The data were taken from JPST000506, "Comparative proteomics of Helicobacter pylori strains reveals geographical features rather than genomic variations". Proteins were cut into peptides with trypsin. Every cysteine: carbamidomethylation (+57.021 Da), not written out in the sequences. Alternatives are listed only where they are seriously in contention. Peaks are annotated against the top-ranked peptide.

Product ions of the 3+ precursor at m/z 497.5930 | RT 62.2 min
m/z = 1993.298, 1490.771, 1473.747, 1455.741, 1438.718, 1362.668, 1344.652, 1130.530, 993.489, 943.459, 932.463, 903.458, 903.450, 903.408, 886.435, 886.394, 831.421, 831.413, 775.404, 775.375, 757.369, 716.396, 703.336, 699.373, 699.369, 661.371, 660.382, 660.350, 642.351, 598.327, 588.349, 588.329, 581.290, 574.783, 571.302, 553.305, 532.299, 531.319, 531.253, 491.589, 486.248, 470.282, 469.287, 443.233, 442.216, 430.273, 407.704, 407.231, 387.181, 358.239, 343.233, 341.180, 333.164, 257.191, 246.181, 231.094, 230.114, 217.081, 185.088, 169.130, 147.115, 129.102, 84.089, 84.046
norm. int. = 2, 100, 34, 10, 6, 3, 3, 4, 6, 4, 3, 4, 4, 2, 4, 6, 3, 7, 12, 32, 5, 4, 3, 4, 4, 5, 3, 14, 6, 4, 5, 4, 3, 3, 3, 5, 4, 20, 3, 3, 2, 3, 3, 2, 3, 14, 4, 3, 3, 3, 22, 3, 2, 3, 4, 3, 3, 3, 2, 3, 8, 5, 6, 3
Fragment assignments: y(1) (147.12), y(2) (246.18), y(3) (343.23), y(4) (430.27), y(5) (531.32), y(6) (660.35), y(7) (775.38), y(8) (903.45), y(12) (1362.67), b(2)++ (129.10), b(3) (358.24), b(5) (588.33), b(6) (716.40), b(7) (831.42), b(9)++ (531.25), b(10)++ (574.78), b(12) (1344.65), y(6)-H2O (642.35), y(7)-H2O (757.37), b(5)-NH3 (571.30), b(6)-NH3 (699.37), b(7)-NH3++ (407.70), b(10)-H2O (1130.53), p-H2O+++ (491.59), p (1490.77)
Proposed sequence: KKTETQDETSPVK
Posterior probability: 0.99
PTMs: none
Chemical formula: C62H107N17O25
Calculated monoisotopic mass: 1489.7624 Da
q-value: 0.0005
Precursor neutral mass: 1489.757 Da
Order taken from the database: E4-T5